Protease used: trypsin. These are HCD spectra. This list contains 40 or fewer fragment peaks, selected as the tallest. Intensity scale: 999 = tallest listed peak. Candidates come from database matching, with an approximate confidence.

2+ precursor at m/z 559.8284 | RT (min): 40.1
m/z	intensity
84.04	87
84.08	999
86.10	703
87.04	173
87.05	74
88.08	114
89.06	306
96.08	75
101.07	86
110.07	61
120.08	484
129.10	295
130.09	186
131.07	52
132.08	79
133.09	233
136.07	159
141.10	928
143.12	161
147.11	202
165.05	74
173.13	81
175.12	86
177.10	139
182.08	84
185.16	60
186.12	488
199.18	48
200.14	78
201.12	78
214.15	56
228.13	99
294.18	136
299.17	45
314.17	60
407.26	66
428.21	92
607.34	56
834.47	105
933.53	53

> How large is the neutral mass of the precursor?
Evaluating 2 × (m/z − 1.00728) gives 1117.642 Da.

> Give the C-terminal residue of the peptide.
It is lysine (K).

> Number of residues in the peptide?
The peptide has 9 residues.

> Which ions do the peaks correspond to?
147.11 y1; 294.18 y2; 407.26 y3; 607.34 y5; 834.47 y7; 933.53 y8; 186.12 b1; 129.10 y1-H2O; 130.09 y1-NH3; 299.17 internal NLA; 314.17 internal LAE; 428.21 internal NLAE; 84.04 immonium E-H2O; 84.08 immonium K-NH3; 86.10 immonium L/I; 87.05 immonium N; 120.08 immonium F

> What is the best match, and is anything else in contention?
(+57.02)-KVNLAELFK
Assignment confidence: fairly high
Could also be: K(+57.02)VNLAELFK (very low)
The fragments leave the site open.

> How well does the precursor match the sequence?
The calculated value is m/z 559.8320, and the resulting error is -6.5 ppm.

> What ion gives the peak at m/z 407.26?
At m/z 407.26 the ion is y3, which denotes the last 3 residues (LFK), charge 1+.